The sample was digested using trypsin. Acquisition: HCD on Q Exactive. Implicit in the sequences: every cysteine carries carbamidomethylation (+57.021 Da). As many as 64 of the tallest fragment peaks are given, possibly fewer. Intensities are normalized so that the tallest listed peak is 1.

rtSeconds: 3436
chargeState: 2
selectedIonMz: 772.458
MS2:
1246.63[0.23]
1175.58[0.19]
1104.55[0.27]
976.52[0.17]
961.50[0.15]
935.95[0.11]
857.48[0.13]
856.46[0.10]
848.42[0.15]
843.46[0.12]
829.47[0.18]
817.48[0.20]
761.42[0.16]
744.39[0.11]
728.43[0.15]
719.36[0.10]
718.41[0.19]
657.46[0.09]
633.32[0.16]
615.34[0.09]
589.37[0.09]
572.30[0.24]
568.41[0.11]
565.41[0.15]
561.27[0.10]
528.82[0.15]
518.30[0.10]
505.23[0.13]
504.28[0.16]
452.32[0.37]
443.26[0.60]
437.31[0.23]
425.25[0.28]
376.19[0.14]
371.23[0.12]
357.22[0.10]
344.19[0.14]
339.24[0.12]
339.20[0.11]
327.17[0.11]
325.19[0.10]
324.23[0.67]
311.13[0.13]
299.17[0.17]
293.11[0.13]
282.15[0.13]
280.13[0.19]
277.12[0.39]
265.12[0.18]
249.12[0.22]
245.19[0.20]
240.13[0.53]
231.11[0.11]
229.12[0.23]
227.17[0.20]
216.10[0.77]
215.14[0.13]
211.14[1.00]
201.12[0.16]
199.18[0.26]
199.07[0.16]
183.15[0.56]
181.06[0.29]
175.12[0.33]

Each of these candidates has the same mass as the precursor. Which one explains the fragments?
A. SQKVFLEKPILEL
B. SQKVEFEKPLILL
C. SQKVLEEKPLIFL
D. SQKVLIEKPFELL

B: SQKVEFEKPLILL. Matching the b and y ions to the spectrum gives 3 for A, 9 for B, 3 for C and 4 for D.

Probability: 0.99
Matched peaks:
ion	m/z
b2-NH3	199.07
b2	216.10
y2-H2O	227.17
y2	245.19
int. PLI	324.23
b3-NH3	327.17
int. KPL	339.24
b3	344.19
int. VEF	376.19
b4-H2O	425.25
int. PLIL	437.31
b4	443.26
int. KPLI	452.32
int. KVEF	504.28
int. VEFE	505.23
y5	568.41
b5	572.30
b6	719.36
b7	848.42
b8	976.52